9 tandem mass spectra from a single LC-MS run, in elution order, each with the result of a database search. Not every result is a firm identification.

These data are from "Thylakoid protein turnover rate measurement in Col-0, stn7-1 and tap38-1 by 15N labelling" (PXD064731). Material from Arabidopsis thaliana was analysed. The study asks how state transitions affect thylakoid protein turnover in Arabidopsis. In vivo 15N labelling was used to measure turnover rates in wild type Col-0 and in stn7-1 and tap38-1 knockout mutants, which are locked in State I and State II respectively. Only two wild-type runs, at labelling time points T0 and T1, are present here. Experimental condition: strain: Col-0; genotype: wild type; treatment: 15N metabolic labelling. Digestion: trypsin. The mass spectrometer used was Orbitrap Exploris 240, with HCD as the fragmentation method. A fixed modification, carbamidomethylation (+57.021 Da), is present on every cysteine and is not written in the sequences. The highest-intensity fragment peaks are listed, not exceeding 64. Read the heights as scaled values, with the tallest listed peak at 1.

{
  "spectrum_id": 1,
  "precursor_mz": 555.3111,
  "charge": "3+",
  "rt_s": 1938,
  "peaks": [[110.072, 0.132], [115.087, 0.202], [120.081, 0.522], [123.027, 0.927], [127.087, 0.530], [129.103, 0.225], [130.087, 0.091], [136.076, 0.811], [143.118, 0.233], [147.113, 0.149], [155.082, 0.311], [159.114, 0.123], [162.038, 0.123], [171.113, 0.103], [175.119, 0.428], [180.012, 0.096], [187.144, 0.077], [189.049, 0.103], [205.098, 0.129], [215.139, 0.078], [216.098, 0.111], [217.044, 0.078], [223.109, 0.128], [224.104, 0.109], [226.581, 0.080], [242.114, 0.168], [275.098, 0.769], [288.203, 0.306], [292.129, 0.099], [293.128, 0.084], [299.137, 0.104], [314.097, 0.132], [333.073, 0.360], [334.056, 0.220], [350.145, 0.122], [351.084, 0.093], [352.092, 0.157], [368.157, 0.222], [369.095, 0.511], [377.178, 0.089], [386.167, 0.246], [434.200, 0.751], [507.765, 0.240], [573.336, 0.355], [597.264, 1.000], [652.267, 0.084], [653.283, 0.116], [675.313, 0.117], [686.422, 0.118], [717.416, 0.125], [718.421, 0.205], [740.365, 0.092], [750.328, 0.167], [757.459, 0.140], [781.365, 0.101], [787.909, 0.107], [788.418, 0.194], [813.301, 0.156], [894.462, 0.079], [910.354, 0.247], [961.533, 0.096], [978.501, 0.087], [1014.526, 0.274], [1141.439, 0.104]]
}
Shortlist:
1. KHALEQAEALGIDIR	fairly high
Elemental formula: C72H122N22O23
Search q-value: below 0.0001
Precursor neutral mass: 1662.911 Da
What each peak is:
- 175.119: y1 +R
- 288.203: y2 +I
- 573.336: y5 +GID
- 686.422: y6 +L
- 757.459: y7 +A
- 978.501: b9
- 110.072: H immonium

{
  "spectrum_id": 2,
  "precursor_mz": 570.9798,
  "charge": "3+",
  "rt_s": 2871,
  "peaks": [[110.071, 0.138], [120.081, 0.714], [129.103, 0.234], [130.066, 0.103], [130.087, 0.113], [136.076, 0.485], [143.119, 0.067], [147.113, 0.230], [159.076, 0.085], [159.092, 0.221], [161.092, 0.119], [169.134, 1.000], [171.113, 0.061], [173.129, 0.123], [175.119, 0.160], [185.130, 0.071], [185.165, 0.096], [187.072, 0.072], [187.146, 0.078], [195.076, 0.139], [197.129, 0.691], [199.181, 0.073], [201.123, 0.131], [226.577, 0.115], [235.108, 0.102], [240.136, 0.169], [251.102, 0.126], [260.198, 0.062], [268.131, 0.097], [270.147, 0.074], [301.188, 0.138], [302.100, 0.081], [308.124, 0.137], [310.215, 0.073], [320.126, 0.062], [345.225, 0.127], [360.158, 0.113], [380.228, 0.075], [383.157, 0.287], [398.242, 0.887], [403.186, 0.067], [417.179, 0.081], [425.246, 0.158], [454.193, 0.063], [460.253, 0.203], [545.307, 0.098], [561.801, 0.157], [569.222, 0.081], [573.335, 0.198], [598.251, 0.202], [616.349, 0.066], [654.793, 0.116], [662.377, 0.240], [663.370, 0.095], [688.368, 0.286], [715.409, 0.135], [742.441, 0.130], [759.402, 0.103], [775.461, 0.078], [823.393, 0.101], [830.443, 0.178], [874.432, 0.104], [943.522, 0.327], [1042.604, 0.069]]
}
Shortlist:
1. VTWHQGNLLSSDLLK	fairly high
Elemental formula: C77H123N21O23
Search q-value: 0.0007
Precursor neutral mass: 1709.918 Da
What each peak is:
- 147.113: y1 +K
- 260.198: y2 +L
- 187.146: y3^2 +L
- 662.377: y6 +SSD
- 775.461: y7 +L
- 201.123: b2 +VT
- 823.393: b7
- 129.103: y1-18
- 130.087: y1-17
- 403.186: b7-18^2
- 173.129: a2
- 110.071: H immonium
- 159.092: W immonium

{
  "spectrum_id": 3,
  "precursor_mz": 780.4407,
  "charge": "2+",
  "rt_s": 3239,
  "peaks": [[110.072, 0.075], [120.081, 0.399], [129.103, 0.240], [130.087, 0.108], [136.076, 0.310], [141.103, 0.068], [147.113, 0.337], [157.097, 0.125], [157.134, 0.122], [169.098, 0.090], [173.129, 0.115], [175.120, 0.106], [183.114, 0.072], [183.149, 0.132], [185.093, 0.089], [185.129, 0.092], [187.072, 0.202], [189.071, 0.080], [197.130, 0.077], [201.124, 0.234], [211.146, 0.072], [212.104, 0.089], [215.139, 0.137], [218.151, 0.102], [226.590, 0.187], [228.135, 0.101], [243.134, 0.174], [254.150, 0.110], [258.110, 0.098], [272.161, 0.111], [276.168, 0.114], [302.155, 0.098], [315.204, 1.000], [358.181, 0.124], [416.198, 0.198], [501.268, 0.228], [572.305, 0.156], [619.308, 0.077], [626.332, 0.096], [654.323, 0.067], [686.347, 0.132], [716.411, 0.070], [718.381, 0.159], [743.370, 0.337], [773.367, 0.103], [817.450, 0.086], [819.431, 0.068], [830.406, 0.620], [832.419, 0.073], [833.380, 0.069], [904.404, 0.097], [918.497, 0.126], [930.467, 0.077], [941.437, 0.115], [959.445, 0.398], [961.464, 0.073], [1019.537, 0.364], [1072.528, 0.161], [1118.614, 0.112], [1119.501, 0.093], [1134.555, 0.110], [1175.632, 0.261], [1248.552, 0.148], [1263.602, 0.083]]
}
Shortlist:
1. ALSLGVTTVVVEDTR	high
Elemental formula: C67H118N18O24
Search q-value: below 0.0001
Precursor neutral mass: 1558.867 Da
What each peak is:
- 175.120: y1 +R
- 276.168: y2 +T
- 619.308: y5 +VED
- 718.381: y6 +V
- 817.450: y7 +V
- 918.497: y8 +T
- 1019.537: y9 +T
- 1118.614: y10 +V
- 1175.632: y11 +G
- 185.129: b2 +AL
- 272.161: b3 +S
- 501.268: y9-18^2
- 254.150: b3-18
- 157.134: a2
Probable co-eluting peptide: MGINPIM[+15.9949]M[+15.9949]SAGELESGNAGEPAK, 3+, precursor 779.36. Ions: y1 147.113, b2 189.071, y2 218.151, b3 302.155, y3 315.204, b4 416.198, y6 572.305, b6 626.332, y7 686.347, y8 743.370, y9 830.406, y10 959.445, y11 1072.528

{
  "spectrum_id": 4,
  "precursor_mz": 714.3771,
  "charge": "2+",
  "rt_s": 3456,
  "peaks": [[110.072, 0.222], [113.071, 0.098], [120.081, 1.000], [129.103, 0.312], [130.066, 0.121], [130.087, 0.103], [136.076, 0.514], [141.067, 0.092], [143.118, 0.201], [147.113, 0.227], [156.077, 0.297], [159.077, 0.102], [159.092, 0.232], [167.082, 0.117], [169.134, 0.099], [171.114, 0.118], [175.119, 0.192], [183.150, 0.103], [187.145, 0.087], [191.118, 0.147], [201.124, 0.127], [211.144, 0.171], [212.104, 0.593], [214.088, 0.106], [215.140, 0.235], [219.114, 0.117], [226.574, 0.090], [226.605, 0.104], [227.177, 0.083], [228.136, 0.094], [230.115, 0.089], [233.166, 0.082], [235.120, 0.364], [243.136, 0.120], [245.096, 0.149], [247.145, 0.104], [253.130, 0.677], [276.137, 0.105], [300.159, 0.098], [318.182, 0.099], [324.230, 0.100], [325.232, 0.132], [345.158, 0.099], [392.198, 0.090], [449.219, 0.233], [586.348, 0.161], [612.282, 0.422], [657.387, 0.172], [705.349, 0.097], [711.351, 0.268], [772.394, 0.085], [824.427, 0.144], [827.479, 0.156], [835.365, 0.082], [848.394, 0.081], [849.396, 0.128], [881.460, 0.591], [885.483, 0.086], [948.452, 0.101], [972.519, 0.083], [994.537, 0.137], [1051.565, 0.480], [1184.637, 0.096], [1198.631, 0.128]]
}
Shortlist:
1. ASAFGLGLVYGNMK	high
Elemental formula: C65H102N16O18S
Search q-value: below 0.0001
Precursor neutral mass: 1426.740 Da
What each peak is:
- 147.113: y1 +K
- 392.198: y3 +NM
- 449.219: y4 +G
- 612.282: y5 +Y
- 711.351: y6 +V
- 824.427: y7 +L
- 881.460: y8 +G
- 994.537: y9 +L
- 1051.565: y10 +G
- 1198.631: y11 +F
- 159.077: b2 +AS
- 230.115: b3 +A
- 129.103: y1-18
- 130.087: y1-17
- 141.067: b2-18
- 212.104: b3-18
- 143.118: int(GL-28)
- 171.114: int(GL)
- 191.118: int(AF-28)
- 219.114: int(AF)
- 228.136: int(GLG)
- 276.137: int(AFG)
- 318.182: int(FGL)
- 120.081: F immonium
- 136.076: Y immonium

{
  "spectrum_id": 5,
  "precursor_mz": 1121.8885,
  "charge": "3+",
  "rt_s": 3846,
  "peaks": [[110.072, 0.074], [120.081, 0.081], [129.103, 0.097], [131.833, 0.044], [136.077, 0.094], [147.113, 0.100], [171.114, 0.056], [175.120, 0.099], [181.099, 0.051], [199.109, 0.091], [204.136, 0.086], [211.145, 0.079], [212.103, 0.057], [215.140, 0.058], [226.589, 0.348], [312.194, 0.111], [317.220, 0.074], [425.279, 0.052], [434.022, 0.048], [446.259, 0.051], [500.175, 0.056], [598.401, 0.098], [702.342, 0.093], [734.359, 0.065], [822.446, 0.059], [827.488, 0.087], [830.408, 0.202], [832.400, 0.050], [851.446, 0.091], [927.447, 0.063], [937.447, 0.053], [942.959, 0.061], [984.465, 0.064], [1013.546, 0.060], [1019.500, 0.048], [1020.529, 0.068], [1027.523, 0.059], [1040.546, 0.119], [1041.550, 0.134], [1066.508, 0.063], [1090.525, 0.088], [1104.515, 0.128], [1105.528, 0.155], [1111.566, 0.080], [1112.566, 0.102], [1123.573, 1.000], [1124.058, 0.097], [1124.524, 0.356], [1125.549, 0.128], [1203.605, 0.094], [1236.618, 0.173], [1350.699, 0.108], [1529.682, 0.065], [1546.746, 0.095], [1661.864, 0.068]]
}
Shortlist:
1. STLREDQPIASDSESSPTLLIGEDSAAFELGK	fairly high
Elemental formula: C143H231N37O56
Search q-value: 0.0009
Precursor neutral mass: 3362.644 Da
What each peak is:
- 147.113: y1 +K
- 204.136: y2 +G
- 317.220: y3 +L
- 446.259: y4 +E
- 822.446: y8
- 937.447: y9 +D
- 1066.508: y10 +E
- 1236.618: y12 +IG
- 702.342: b6
- 830.408: b7 +Q
- 927.447: b8 +P
- 1040.546: b9 +I
- 1111.566: b10 +A
- 1529.682: b14
- 129.103: y1-18
- 1105.528: y11-18
- 1112.566: b21-17^2
- 312.194: int(PTL)
- 425.279: int(PTLL)
- 120.081: F immonium
- 1041.550: b9 iso1

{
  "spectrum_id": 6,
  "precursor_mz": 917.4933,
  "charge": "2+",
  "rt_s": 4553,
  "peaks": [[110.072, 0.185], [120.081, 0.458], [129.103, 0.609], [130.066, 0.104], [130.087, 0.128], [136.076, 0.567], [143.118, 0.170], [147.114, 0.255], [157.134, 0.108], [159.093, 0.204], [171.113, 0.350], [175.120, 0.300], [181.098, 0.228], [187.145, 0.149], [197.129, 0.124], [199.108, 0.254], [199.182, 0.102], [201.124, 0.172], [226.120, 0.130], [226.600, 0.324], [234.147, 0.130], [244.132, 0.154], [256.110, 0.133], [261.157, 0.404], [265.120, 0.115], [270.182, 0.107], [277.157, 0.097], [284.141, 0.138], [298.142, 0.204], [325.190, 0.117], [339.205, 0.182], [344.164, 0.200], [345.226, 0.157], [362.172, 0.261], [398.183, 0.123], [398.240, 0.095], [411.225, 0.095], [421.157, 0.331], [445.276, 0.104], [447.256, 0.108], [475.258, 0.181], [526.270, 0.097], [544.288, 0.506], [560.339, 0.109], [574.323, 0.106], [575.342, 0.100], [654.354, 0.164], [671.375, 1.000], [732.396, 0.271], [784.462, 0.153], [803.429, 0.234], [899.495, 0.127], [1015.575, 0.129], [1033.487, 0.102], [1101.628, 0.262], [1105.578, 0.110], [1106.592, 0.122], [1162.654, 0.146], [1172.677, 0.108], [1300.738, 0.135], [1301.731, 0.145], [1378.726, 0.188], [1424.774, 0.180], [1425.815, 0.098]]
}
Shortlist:
1. GVLSVSEFVLAGDNLVSK	fairly high
Elemental formula: C82H136N20O27
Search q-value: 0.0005
Precursor neutral mass: 1832.972 Da
What each peak is:
- 147.114: y1 +K
- 234.147: y2 +S
- 560.339: y5 +NLV
- 732.396: y7 +GD
- 803.429: y8 +A
- 1015.575: y10 +VL
- 1162.654: y11 +F
- 1378.726: y13 +SE
- 270.182: b3 +GVL
- 130.087: y1-17
- 899.495: y9-17
- 339.205: b4-18
- 654.354: b7-18
- 129.103: a2
- 120.081: F immonium

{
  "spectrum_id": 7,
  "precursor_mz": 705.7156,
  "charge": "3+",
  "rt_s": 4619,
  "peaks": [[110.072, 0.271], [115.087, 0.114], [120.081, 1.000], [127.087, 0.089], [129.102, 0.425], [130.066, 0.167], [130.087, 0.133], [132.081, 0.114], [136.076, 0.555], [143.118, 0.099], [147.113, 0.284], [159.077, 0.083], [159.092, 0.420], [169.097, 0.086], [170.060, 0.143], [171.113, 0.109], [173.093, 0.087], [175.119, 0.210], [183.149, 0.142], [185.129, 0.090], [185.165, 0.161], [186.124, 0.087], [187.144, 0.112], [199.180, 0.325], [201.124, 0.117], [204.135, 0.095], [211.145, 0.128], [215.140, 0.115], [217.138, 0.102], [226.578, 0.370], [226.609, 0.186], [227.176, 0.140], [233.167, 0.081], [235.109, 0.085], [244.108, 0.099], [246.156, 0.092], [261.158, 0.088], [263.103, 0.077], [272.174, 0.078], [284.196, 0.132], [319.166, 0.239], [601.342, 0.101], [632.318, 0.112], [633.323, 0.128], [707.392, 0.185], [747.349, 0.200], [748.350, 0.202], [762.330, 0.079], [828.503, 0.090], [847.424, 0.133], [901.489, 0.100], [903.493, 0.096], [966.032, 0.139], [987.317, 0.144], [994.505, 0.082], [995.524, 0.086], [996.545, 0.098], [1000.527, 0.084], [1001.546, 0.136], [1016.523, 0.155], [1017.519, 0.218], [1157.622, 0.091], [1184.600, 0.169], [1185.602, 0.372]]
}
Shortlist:
1. KFPQVSVDVVGLVDEWAAR	fairly high
Elemental formula: C97H151N25O28
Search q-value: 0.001
Precursor neutral mass: 2114.125 Da
What each peak is:
- 175.119: y1 +R
- 246.156: y2 +A
- 632.318: y5 +EWA
- 747.349: y6 +D
- 1016.523: y9 +GLV
- 901.489: b8
- 120.081: F immonium
- 159.092: W immonium

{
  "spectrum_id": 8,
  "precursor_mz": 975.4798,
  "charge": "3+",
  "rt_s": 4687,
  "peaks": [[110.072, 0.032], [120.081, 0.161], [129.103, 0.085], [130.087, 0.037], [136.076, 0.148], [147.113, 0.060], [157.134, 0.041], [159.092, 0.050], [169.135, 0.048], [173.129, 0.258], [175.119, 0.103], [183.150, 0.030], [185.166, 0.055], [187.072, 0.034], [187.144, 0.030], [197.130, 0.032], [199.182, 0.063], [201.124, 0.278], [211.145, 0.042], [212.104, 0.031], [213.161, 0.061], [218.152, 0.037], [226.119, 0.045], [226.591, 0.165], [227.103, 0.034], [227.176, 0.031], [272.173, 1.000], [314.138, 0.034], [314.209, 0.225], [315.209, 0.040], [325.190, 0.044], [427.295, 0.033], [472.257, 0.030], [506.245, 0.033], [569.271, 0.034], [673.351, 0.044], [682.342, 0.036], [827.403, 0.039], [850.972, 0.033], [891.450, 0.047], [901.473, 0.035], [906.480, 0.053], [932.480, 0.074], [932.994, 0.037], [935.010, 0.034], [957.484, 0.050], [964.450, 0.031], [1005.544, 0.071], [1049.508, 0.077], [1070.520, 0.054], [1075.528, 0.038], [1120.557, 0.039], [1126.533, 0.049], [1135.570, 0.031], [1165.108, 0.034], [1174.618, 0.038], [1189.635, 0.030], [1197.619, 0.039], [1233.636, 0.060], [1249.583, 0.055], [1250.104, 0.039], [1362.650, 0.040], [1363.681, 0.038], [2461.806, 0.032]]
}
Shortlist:
1. TVLLTEQGYEDAEEILDVKDLYDPR	fairly high
Elemental formula: C129H202N30O47
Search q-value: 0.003
Precursor neutral mass: 2923.418 Da
What each peak is:
- 175.119: y1 +R
- 272.173: y2 +P
- 906.480: y7
- 1120.557: y9 +DV
- 1233.636: y10 +L
- 1070.520: y18^2
- 1362.650: y23^2
- 201.124: b2 +TV
- 314.209: b3 +L
- 427.295: b4 +L
- 1005.544: b9
- 1249.583: b11 +ED
- 173.129: a2
- 185.166: int(VL-28)
- 187.072: int(DA)
- 199.182: int(LL-28)
- 213.161: int(VL)
- 227.176: int(LL)
- 136.076: Y immonium

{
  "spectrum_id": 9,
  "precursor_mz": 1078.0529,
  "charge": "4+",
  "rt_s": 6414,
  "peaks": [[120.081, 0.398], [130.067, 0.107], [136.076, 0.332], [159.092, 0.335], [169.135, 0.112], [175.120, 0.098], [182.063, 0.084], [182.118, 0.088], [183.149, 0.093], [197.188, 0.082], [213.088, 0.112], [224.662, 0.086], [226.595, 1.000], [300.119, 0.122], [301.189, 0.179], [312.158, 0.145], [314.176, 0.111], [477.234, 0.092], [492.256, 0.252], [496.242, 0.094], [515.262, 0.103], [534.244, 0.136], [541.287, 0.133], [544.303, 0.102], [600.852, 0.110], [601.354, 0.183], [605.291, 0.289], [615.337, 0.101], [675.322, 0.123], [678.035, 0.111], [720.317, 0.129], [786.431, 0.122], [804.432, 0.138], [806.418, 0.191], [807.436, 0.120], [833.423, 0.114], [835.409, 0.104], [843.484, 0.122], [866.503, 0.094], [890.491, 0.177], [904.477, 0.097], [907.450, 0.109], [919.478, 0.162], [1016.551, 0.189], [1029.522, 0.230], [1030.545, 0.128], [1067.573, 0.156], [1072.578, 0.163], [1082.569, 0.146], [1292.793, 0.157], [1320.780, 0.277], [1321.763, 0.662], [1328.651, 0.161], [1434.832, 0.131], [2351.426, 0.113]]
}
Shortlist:
1. LLAVHIMHTALVAGWAGSMALYELAVFDPSDPVLDPM[+15.9949]WR	low
Precursor neutral mass: 4308.182 Da
What each peak is:
- 175.120: y1 +R
- 605.291: y4 +PM[+15.9949]W
- 720.317: y5 +D
- 1029.522: y8 +PVL
- 515.262: y8^2
- 1328.651: y11 +PSD
- 544.303: b10^2
- 600.852: b11^2 +L
- 1072.578: b21^2
- 541.287: y4-64
- 300.119: int(DPS)
- 312.158: int(DPV)
- 477.234: int(ALYE)
- 496.242: int(PSDPV)
- 120.081: F immonium
- 136.076: Y immonium
- 159.092: W immonium